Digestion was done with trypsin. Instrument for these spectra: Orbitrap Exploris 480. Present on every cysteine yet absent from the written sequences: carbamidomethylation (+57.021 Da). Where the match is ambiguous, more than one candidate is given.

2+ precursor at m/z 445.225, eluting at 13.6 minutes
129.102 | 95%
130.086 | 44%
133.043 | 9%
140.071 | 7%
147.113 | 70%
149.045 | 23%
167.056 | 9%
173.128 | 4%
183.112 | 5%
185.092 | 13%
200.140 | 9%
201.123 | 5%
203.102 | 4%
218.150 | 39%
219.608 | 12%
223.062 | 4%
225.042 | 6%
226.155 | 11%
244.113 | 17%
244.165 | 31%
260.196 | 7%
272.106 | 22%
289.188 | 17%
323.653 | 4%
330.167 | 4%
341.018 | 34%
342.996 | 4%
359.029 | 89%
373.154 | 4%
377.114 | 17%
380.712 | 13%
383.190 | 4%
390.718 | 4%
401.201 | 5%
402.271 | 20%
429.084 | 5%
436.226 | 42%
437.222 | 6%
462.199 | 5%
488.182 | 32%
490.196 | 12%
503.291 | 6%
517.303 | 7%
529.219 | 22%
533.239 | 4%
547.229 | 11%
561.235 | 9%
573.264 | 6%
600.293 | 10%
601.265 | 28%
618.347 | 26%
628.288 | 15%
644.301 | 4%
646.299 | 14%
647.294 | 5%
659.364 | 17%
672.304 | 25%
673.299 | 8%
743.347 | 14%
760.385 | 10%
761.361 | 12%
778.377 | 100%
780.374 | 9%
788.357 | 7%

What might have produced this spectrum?
KEVCEPK (high)

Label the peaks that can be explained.
y(1)-H2O 129.10
y(1)-NH3 130.09
Imm-C(cam) 133.04
y(1) 147.11
y(2)-H2O 226.16
y(2) 244.17
b(5)^2+ 323.65
parent-H2O^2+ 436.23
y(4) 533.24
b(5)-H2O 628.29
b(5) 646.30
b(6) 743.35
y(6) 761.36

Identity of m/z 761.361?
The peak at m/z 761.361 comes from y(6), that is, the last 6 residues (EVCEPK), charge 1+.

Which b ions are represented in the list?
b5 and b6.

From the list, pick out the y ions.
y1, y2, y4 and y6.